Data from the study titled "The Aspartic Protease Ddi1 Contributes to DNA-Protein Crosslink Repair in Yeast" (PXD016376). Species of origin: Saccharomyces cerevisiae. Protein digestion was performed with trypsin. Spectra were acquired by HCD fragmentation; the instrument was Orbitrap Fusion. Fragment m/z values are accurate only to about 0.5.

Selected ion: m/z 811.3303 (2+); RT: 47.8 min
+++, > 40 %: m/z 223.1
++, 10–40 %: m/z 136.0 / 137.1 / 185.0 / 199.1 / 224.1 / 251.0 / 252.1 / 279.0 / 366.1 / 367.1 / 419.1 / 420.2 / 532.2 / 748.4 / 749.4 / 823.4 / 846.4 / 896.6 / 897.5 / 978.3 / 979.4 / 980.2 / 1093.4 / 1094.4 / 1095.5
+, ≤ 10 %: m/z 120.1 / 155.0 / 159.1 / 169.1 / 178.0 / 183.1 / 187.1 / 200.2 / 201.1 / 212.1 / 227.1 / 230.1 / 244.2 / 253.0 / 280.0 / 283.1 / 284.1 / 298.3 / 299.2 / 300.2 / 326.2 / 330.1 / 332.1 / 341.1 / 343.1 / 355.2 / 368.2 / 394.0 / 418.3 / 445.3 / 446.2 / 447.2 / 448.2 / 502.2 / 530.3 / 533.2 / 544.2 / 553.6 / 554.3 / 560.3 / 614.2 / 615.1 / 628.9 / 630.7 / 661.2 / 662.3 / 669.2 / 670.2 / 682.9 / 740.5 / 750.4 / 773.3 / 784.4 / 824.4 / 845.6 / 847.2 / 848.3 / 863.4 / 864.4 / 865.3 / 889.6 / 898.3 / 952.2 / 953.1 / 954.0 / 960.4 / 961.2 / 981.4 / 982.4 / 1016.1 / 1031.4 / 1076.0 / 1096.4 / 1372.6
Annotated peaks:
| m/z | ion |
|---|---|
| 185.0 | y1 +R[Label:13C(6)15N(4)] |
| 332.1 | y2 +F |
| 419.1 | y3 +S |
| 532.2 | y4 +I |
| 661.2 | y5 +E |
| 748.4 | y6 +S |
| 863.4 | y7 +D |
| 978.3 | y8 +D |
| 1093.4 | y9 +D |
| 251.0 | b2 +SY |
| 366.1 | b3 +D |
| 961.2 | b8 |
| 846.4 | y7-NH3 |
| 960.4 | y8-H2O |
| 223.1 | a2 |
| 120.1 | imm. F |
| 136.0 | imm. Y |
ID: SYDYDDDSEISFR[Label:13C(6)15N(4)]
Assignment confidence: very strong, 99%
PTMs: a heavy SILAC label on R13; Precursor error: +0.3 ppm; Intensity explained: 36%; Backbone bonds with an ion: 11 of 12; Protein: ATP-dependent RNA helicase MSS116, mitochondrial (MSS116, P15424); Location: 606-618; Observed mass: 1620.646 Da; Order not shown by the fragments: S1-Y2